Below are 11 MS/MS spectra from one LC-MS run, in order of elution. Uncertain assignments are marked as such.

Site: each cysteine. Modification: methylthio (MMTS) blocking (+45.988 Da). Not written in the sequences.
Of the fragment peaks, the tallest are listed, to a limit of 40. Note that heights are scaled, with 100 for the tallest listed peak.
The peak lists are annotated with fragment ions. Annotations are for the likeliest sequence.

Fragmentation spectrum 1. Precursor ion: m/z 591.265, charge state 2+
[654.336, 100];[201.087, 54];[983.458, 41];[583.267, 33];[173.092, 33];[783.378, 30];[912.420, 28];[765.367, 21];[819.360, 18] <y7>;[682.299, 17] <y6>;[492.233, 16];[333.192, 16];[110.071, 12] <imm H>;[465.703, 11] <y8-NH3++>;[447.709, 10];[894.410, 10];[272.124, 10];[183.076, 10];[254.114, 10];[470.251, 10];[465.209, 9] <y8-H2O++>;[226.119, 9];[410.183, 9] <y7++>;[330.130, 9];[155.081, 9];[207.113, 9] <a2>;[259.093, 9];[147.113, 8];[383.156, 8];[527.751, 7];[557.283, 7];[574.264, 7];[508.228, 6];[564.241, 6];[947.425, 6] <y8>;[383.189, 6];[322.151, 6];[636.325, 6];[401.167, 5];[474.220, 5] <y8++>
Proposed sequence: AYQHCVSTAR - 90%
Bond coverage: 3 of 9

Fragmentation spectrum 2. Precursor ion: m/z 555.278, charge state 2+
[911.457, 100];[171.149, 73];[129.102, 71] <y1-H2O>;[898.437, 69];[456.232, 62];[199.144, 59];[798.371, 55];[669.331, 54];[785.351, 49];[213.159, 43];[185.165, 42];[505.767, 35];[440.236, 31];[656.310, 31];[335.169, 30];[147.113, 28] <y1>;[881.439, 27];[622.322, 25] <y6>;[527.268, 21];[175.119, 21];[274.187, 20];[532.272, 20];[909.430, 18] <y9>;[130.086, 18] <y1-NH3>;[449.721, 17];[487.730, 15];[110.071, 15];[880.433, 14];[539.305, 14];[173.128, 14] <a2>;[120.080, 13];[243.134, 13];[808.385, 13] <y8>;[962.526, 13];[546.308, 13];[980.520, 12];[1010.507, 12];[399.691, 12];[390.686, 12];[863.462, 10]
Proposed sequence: VTTADPYASGK - 90%
Bond coverage: 4 of 10

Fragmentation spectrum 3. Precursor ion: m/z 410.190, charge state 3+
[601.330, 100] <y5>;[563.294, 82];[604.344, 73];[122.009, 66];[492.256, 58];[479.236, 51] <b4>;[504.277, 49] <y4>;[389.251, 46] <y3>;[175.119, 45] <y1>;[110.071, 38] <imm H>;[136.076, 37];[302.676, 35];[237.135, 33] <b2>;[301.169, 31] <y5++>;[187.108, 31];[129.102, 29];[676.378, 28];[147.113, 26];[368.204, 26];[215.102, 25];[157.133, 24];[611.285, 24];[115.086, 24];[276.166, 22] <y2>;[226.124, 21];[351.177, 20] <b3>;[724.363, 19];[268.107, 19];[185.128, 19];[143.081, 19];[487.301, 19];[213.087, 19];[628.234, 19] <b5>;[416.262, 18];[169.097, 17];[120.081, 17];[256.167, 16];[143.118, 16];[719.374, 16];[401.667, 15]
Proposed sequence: VHNQCPDITR - 99%
Bond coverage: 8 of 9

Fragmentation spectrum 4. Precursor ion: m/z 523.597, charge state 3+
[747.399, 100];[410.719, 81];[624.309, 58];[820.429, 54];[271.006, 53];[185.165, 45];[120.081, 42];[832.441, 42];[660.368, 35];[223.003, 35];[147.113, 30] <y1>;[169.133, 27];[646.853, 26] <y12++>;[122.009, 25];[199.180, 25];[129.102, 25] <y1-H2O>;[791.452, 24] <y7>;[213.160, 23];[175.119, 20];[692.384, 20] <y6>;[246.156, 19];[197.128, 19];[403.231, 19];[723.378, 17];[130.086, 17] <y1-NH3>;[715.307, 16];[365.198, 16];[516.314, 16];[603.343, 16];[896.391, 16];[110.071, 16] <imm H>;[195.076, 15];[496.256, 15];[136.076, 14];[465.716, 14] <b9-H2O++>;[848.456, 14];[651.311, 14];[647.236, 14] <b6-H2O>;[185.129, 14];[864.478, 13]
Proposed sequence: EM[+15.9949]GGHHIVALCVLK - 90%
Bond coverage: 4 of 13
Likely also present: CCSGSLVER [z=2] - 175.119 [y1], 403.231 [y3], 516.314 [y4], 603.343 [y5], 660.368 [y6], 747.399 [y7], 896.391 [y8]

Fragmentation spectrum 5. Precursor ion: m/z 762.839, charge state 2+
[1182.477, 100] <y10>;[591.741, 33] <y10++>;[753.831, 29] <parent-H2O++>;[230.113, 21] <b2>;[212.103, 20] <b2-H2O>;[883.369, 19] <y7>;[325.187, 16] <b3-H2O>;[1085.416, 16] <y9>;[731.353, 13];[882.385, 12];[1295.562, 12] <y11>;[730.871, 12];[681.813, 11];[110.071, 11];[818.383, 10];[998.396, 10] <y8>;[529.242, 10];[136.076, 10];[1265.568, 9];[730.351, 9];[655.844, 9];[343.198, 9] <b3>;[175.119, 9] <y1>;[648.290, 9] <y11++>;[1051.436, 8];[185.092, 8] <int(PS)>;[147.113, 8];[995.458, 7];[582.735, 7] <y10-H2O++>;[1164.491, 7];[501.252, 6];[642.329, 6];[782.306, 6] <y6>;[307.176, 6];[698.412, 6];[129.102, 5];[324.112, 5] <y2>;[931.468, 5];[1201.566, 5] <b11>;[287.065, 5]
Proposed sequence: QTLPSDTSELECR - 99%
Bond coverage: 8 of 12

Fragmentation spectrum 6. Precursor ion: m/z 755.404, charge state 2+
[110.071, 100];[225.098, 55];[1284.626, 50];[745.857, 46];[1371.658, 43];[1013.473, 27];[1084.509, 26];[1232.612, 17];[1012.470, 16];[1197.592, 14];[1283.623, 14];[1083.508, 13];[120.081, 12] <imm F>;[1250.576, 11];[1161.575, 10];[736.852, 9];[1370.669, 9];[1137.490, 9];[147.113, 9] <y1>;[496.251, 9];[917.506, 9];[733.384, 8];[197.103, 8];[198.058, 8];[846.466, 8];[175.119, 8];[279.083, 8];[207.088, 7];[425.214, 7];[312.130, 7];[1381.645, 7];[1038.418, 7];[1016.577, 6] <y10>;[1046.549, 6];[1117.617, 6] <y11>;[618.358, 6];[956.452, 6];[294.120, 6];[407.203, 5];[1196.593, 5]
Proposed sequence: SGFTTANQVLGVTSK - 60%; else HSVTNEVINSPKGK - 10%
The evidence is split between these peptides.
Likely also present: M[+15.9949]MADEALDSGLVSR [z=2] - 175.119 [y1], 279.083 [b2], 618.358 [y6], 733.384 [y7], 846.466 [y8], 917.506 [y9], 1046.549 [y10], 1161.575 [y11], 1232.612 [y12]

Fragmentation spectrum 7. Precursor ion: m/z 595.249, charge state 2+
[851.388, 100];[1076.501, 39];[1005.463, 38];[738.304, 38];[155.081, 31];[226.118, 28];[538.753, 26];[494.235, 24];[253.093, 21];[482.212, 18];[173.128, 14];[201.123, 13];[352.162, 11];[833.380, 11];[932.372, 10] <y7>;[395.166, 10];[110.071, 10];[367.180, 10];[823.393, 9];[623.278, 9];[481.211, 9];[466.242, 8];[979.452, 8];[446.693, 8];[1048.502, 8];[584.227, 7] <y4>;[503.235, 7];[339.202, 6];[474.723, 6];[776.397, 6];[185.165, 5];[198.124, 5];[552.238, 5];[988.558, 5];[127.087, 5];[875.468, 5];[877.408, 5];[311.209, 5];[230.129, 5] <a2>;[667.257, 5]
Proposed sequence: AWNAYPYCR - 90%
Bond coverage: 2 of 8

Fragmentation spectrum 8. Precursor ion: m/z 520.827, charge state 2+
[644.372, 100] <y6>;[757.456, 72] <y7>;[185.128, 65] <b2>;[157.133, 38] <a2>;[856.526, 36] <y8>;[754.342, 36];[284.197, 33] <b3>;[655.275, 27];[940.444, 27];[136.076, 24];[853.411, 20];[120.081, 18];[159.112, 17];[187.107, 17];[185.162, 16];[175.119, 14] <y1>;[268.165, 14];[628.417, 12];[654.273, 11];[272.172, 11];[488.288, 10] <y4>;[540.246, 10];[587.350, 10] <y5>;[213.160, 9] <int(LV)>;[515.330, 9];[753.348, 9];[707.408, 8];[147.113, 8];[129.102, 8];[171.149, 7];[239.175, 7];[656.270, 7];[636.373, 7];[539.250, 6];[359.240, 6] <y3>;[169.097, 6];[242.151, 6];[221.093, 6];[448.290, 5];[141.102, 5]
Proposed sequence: ALVLGVEAIR - 99%
Bond coverage: 7 of 9

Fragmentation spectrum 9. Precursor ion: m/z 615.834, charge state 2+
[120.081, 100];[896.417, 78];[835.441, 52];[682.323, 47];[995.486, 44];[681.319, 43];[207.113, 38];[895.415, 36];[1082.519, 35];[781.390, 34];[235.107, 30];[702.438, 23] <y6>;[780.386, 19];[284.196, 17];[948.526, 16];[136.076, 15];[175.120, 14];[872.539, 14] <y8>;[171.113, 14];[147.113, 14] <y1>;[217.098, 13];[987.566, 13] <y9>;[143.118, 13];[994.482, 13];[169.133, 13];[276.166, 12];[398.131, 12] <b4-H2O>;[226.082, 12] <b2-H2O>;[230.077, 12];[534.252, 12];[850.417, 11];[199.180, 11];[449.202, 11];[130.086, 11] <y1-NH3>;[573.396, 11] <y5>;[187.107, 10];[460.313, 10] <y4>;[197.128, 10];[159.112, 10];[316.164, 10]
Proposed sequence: ENDGLEISLIK - 90%
Bond coverage: 6 of 10
Likely also present: FSVDVFEETR [z=2] - 175.120 [y1], 235.107 [b2], 276.166 [y2], 449.202 [b4], 534.252 [y4], 681.319 [y5], 780.386 [y6], 895.415 [y7], 994.482 [y8]

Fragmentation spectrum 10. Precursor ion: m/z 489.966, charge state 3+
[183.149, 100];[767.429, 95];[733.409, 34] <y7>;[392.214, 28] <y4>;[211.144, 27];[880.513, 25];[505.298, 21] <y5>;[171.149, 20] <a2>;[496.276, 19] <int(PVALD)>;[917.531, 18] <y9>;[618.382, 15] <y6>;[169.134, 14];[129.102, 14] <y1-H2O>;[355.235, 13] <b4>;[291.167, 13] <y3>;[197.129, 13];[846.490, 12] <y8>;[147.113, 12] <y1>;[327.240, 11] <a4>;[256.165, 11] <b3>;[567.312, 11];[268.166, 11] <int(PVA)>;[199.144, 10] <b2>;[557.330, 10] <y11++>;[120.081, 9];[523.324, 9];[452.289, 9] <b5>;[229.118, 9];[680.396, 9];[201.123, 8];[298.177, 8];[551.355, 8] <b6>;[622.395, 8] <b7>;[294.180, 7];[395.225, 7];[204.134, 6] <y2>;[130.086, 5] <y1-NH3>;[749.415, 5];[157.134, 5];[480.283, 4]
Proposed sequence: VVGVPVALDLITSGK - 99%
Bond coverage: 13 of 14

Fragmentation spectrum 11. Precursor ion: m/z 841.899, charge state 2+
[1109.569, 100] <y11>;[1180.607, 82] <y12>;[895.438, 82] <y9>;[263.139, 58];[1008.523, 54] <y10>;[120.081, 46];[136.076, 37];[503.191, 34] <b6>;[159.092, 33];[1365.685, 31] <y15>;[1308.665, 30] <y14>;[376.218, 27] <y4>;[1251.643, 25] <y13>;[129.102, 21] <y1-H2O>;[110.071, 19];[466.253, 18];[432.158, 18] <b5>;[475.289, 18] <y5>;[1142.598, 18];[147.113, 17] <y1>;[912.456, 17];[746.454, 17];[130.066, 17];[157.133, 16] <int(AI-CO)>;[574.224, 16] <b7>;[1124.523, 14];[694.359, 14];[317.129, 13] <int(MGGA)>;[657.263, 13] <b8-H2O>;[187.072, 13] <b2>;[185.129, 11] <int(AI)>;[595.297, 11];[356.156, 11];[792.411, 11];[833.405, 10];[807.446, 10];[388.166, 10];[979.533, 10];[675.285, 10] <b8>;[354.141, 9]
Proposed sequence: ADMGGAATICSAIVSAAK - 99%
Bond coverage: 11 of 17

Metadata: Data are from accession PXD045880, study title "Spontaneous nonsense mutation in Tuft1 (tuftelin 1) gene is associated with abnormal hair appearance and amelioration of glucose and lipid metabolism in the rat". The sample originates from Rattus norvegicus. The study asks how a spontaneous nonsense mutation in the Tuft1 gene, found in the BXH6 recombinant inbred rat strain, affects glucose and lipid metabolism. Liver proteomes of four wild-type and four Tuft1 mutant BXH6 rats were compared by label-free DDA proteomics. Liver powder solubilised in 1% SDS, reduced with TCEP, alkylated with MMTS, SP4 cleanup, Lys-C/trypsin digestion, C18 desalting; 50 cm C18 nanoLC, 120 min gradient, Orbitrap Exploris 480 DDA with FAIMS (-40/-60 V). Recorded for this sample: strain: BXH6 recombinant inbred; material: liver; genotype: wild type. The peptides result from digestion with trypsin. Acquisition details: instrument Orbitrap Exploris 480, fragmentation HCD.